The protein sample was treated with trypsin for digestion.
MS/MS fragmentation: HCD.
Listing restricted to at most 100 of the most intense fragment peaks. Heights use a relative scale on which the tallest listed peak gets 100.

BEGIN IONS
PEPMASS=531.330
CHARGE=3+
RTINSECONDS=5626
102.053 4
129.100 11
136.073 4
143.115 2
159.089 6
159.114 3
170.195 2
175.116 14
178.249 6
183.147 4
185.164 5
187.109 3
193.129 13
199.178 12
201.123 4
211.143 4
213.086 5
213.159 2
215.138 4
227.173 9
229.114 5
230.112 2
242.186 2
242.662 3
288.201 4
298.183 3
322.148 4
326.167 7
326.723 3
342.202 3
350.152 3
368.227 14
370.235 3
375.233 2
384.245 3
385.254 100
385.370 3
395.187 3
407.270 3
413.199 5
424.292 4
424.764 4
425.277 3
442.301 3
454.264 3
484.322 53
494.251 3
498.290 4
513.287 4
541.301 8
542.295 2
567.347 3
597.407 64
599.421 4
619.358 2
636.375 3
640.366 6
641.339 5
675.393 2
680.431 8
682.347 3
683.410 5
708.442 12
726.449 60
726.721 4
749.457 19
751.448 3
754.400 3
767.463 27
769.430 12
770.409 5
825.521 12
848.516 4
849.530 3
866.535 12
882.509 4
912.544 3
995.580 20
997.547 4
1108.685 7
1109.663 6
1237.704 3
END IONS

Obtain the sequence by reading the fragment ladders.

Precursor m/z = 531.330, charge = 3+, neutral mass = 1590.968 Da.

Beginning at water plus a proton (19.018), read the y ions from the C-terminus:
y1 175.116: +156.098 = R
y2 288.201: +113.085 = L/I
y3 385.254: +97.053 = P
y4 484.322: +99.068 = V
y5 597.407: +113.085 = L/I
y6 726.449: +129.042 = E
y7 825.521: +99.072 = V
y8 912.544: +87.023 = S
y 1237.704: +325.160 = a gap that this step does not resolve
From the final y ion to the whole peptide (MH+): 354.27 = a gap that this step does not resolve

For the b series, read from the N-terminus and start from a proton (1.007):
b2 227.173: +226.166 = possibly L/I + L/I
b 567.347: +340.174 = a gap that this step does not resolve
b 680.431: +113.084 = L/I
b 767.463: +87.032 = S
b 866.535: +99.072 = V
b 995.580: +129.045 = E

Between the cleavages of b 227.173 and y 1237.704, by the precursor mass: 128.11 = K
Between the cleavages of b 567.347 and y 1237.704, by the precursor mass: 212.07 = a gap consistent with D + P

Result: <226.166>K<212.07>LSVELVPLR, incomplete where a mass is shown. L stands for leucine or isoleucine, which have the same mass.

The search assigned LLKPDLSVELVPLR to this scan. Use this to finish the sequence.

Gap 226.166 -> LL (226.168)
Gap 212.07 -> PD (212.080)
Peptide mass: 1590.971 Da (calculated).

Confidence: 0.99
Fragment matches: [(102.053, "E immonium"), (175.116, "y1"), (183.147, "int PL-CO"), (185.164, "int LV-CO"), (193.129, "y3^2"), (199.178, "a2"), (201.123, "int LS"), (211.143, "int PL"), (213.086, "int PD"), (213.159, "int LV"), (227.173, "b2"), (242.186, "int LK"), (242.662, "y4^2"), (288.201, "y2"), (326.167, "int PDL"), (342.202, "int VEL"), (368.227, "y3-NH3"), (375.233, "b7-H2O^2"), (385.254, "y3"), (413.199, "int PDLS"), (424.764, "b8-H2O^2"), (454.264, "int LKPD"), (484.322, "y4"), (498.290, "b9^2"), (567.347, "b5"), (597.407, "y5"), (619.358, "y11^2"), (680.431, "b6"), (683.410, "y12^2"), (708.442, "y6-H2O"), (726.449, "y6"), (749.457, "b7-H2O"), (767.463, "b7"), (825.521, "y7"), (848.516, "b8-H2O"), (866.535, "b8"), (912.544, "y8"), (995.580, "b9"), (1237.704, "y11")]